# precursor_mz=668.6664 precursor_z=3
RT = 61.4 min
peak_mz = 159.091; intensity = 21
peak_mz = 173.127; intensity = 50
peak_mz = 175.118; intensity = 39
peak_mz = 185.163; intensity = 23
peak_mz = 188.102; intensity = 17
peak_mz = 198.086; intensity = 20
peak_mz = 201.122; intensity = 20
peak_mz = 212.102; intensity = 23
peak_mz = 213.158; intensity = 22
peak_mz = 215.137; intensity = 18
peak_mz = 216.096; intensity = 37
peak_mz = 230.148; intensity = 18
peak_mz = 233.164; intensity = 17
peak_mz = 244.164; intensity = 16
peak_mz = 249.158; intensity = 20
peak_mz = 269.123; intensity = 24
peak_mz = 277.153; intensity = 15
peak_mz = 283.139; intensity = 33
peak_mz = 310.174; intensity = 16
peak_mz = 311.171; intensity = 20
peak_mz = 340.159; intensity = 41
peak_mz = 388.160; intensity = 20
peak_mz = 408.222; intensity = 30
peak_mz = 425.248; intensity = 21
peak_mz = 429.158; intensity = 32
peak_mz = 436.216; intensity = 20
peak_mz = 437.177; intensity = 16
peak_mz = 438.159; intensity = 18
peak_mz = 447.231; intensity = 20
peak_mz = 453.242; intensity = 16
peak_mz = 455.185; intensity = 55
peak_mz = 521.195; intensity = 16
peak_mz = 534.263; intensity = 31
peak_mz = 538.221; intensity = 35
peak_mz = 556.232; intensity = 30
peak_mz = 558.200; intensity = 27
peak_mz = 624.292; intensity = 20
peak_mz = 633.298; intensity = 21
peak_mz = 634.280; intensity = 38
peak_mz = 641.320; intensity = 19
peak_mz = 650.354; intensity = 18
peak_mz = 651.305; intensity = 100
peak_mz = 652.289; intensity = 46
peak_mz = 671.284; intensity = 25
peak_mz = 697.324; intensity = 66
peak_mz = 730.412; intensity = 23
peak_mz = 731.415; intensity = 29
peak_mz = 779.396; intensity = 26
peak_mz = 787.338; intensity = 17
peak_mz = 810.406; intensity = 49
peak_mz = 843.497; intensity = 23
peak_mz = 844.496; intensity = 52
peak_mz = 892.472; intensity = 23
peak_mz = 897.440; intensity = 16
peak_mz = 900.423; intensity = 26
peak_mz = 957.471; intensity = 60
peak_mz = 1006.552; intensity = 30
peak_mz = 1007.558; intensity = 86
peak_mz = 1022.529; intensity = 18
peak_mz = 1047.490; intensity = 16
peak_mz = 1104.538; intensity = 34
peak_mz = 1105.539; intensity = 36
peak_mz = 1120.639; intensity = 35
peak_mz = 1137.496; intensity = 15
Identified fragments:
310.17 → y2 +YK
447.23 → y3 +H
534.26 → y4 +S
697.32 → y5 +Y
810.41 → y6 +I
957.47 → y7 +F
1104.54 → y8 +F
230.15 → b2 +TK
787.34 → b7
900.42 → b8 +L
1047.49 → b9 +F
340.16 → y5-H2O++
388.16 → int YSH
408.22 → int LFF
429.16 → int PTDD
558.20 → int PTDDE
671.28 → int PTDDEL
1105.54 → y8 isotope
Interpretation: TKPTDDELFFIYSHYK
Reliability: secure
Molecular formula: C95H134N20O28
Mass error: +4.8 ppm
Protein: Acyl-CoA-binding protein (DBI, A0A6P9F645)
Protein positions: 18-33
Measured neutral mass: 2002.977 Da

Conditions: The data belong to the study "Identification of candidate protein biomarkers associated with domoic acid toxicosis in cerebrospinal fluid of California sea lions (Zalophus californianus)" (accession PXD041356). Organism(s): Zalophus californianus. Sample conditions: material: cerebrospinal fluid; setting: stranded animals in rehabilitation, collected post-mortem. The digestion used trypsin. Recorded on Orbitrap Fusion Lumos.